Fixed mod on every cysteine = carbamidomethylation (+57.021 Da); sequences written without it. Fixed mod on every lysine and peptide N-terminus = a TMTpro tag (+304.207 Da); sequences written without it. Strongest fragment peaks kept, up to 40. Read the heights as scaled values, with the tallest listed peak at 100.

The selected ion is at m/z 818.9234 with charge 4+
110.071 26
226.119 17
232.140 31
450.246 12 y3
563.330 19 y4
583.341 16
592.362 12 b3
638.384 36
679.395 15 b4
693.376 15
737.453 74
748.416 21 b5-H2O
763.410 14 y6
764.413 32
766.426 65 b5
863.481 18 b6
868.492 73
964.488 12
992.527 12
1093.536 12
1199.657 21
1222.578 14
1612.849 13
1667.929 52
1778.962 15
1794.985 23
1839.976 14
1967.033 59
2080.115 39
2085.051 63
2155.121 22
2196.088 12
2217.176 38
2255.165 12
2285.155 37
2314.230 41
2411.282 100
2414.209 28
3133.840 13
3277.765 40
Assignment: SLSSSPQAQPPRPAELSDEEVAELFQR - 0.90
Elemental formula: C135[13C]7H227N37[15N]2O49
Share of listed intensity explained: 15%
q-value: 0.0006
Organism: Rattus norvegicus
Neutral mass: 3271.664 Da

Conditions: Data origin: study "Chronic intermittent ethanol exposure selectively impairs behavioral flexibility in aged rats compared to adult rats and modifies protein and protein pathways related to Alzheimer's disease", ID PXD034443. The sample under study is from Rattus norvegicus. Recorded for this sample: material: hippocampus; time: aged (70 weeks old at start); tmt mix: ethanol gavage and water gavage rats; fraction: 16. Peptides were produced with trypsin as the protease. Tandem mass spectra were obtained on Q Exactive HF.